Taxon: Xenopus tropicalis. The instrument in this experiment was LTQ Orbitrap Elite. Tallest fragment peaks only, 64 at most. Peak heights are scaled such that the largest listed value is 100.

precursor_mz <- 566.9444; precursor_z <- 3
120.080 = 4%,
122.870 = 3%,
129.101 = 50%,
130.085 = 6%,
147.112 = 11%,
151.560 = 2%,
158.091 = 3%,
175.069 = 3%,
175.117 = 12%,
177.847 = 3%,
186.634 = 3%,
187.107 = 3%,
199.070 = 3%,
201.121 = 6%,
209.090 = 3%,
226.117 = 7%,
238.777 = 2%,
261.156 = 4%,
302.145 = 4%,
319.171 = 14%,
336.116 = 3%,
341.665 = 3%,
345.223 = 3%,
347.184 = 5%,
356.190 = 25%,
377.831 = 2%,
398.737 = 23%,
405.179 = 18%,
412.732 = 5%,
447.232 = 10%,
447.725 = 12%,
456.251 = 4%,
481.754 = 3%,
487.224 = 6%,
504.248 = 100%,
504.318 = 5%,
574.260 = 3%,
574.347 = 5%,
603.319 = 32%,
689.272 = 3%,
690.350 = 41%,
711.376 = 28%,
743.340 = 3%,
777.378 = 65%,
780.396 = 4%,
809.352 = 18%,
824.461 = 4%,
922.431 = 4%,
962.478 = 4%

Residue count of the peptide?
15 residues in total.

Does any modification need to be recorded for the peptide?
Yes, the following: phosphorylation on S4.

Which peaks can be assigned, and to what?
175.117	y1 +R
319.171	y3 +GS
447.232	y4 +Q
504.248	y5 +G
603.319	y6 +V
690.350	y7 +S
777.378	y8 +S
809.352	b6
405.179	b6^2
922.431	b7 +I
158.091	y1-NH3
302.145	y3-NH3
487.224	y5-NH3
711.376	b6-H3PO4
356.190	b6-H3PO4^2
824.461	b7-H3PO4
412.732	b7-H3PO4^2
456.251	b8-H3PO4^2
175.069	internal SS
187.107	internal SV
201.121	internal IS

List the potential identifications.
KRLS(ph)EDISSVGQGSR
Probability correct: 0.99
Not ruled out: nothing close

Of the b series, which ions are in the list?
b6 and b7.